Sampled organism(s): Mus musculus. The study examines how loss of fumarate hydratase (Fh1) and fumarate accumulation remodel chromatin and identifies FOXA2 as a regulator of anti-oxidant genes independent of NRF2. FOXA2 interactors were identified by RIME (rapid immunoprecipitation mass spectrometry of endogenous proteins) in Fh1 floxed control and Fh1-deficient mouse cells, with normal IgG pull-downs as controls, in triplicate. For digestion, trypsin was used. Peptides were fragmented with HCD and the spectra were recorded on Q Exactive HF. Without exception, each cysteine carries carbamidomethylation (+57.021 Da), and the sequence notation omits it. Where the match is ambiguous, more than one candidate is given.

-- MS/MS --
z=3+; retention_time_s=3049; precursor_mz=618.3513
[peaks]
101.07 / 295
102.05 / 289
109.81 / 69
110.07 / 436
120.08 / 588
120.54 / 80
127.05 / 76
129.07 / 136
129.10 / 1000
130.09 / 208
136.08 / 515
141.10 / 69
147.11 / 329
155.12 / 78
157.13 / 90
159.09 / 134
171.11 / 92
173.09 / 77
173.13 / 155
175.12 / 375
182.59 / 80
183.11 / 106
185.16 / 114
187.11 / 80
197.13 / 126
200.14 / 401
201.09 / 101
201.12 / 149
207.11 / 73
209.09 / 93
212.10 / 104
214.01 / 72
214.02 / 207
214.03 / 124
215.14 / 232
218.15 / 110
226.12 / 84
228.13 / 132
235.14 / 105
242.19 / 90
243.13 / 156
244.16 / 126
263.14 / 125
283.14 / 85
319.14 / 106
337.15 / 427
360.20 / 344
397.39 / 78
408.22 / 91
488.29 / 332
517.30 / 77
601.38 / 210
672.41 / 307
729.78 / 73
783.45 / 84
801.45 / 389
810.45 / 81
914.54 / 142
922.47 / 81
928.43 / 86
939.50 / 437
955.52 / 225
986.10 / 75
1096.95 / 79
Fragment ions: y1 175.12; y3 360.20; y4 488.29; y5 601.38; y6 672.41; y7 801.45; y8 914.54; b2 228.13; b7 810.45; b8 939.50; y7-H2O 783.45; b8-NH3 922.47; a2 200.14; imm. Q 101.07; imm. E 102.05
Candidates, best first:
1. NINRLQAEIEALKGQR | confident, 99%
Modified residues: none | Molecular formula: C78H137N27O25 | Precursor mass error: +2.3 ppm | Share of listed intensity explained: 33% | Organism: Mus musculus | Neutral mass: 1852.032 Da